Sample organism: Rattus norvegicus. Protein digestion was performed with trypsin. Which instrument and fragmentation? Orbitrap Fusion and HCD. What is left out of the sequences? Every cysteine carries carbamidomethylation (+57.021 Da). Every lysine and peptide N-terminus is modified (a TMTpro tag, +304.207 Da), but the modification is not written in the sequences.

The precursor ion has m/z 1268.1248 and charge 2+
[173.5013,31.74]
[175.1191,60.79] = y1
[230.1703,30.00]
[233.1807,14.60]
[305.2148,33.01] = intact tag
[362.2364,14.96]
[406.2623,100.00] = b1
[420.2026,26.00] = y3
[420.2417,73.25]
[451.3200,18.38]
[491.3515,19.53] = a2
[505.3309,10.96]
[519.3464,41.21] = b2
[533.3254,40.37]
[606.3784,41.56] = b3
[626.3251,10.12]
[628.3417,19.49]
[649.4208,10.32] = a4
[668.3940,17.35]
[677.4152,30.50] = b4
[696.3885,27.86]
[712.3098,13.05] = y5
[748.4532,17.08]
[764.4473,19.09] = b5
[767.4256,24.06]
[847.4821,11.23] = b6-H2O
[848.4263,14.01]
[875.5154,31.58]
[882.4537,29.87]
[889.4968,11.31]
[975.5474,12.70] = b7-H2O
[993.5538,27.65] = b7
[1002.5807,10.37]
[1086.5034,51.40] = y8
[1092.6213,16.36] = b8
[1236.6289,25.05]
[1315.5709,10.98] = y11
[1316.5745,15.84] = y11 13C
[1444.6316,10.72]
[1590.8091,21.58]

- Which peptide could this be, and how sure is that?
  TISASTQVQGGDFNLYENMR (confidence 99%)

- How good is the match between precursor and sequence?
  Compared with the calculated m/z (1268.1271), the error amounts to -1.8 ppm.

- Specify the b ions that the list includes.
  b1, b2, b3, b4, b5, b7 and b8.